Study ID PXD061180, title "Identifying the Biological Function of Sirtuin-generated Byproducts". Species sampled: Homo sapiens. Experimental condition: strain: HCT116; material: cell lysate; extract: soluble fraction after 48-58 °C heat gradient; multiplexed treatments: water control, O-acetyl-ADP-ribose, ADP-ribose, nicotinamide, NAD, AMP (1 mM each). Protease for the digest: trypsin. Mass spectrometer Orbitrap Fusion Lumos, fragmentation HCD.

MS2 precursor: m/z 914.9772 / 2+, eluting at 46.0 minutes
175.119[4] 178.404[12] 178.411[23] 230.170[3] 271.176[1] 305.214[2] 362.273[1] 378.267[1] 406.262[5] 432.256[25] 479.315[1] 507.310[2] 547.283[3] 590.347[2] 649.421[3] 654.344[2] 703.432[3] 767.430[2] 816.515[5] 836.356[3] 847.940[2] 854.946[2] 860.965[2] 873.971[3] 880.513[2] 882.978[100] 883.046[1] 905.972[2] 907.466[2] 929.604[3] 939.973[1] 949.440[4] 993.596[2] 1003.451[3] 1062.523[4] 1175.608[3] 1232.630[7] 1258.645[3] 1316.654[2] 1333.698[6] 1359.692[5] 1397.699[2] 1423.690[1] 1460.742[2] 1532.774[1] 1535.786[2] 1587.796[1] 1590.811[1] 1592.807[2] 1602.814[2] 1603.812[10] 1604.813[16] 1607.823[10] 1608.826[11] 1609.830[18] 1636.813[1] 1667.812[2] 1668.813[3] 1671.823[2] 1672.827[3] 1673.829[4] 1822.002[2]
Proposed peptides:
1. (tmtpro)-TTM(ox)ILLC(cam)EDGSLR 99%
Modifications: a TMTpro tag on the N-terminus, oxidation on M3 and carbamidomethylation on C7; Formula: C70[13C]7H134N18[15N]2O26S2; Theoretical neutral mass: 1827.9395 Da; Precursor error: +0.2 ppm; Bond coverage: 9 of 12; Protein: E3 ubiquitin-protein ligase UBR4 (UBR4, Q5T4S7); Protein positions: 2228-2240; Order taken from the database: C7-E8, G10-L12
What each peak is: 175.12 = y1; 271.18 = y2-NH3; 305.21 = intact tag; 378.27 = a1; 406.26 = b1; 432.26 = y4; 479.32 = a2; 507.31 = b2; 547.28 = y5; 590.35 = b3-CH4SO; 654.34 = b3; 703.43 = b4-CH4SO; 767.43 = b4; 816.52 = b5-CH4SO; 836.36 = y7; 880.51 = b5; 882.98 = precursor-CH4SO²⁺; 905.97 = precursor-H2O²⁺; 929.60 = b6-CH4SO; 949.44 = y8; 993.60 = b6; 1062.52 = y9; 1175.61 = y10; 1258.65 = y11-CH4SO; 1333.70 = b9-CH4SO; 1359.69 = y12-CH4SO; 1397.70 = b9; 1423.69 = y12; 1636.81 = b12-H2O